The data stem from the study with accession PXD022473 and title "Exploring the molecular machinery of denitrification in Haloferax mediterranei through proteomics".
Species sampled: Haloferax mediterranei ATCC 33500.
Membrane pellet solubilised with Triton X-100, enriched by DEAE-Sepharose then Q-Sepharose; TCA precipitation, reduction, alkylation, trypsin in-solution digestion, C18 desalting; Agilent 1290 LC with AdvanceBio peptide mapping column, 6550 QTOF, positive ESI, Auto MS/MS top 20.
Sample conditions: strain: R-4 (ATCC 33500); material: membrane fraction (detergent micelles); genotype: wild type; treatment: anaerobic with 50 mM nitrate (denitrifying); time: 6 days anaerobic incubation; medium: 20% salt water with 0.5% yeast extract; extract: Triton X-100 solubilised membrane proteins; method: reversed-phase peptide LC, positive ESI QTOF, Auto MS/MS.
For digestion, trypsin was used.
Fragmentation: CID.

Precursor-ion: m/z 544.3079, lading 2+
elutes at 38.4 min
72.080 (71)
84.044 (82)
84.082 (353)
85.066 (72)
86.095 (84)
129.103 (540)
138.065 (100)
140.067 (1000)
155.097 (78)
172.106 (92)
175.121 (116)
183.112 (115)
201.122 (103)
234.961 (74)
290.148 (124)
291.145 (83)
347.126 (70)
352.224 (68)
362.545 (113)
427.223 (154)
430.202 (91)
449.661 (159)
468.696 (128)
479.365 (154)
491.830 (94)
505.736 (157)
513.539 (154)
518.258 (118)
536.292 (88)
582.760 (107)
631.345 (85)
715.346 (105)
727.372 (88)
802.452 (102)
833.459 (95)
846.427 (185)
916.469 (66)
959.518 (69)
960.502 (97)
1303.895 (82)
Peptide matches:
1) KLQSILDDR 90%
Formula: C46H82N14O16
Mass error: -1.9 ppm
Intensity explained: 21%
Protein's organism: Haloferax mediterranei
Peak identities: 84.04 -> immonium Q-NH3, 84.08 -> immonium K-NH3, 86.10 -> immonium L/I, 175.12 -> y1, 290.15 -> y2, 518.26 -> y4, 631.35 -> y5, 846.43 -> y7, 959.52 -> y8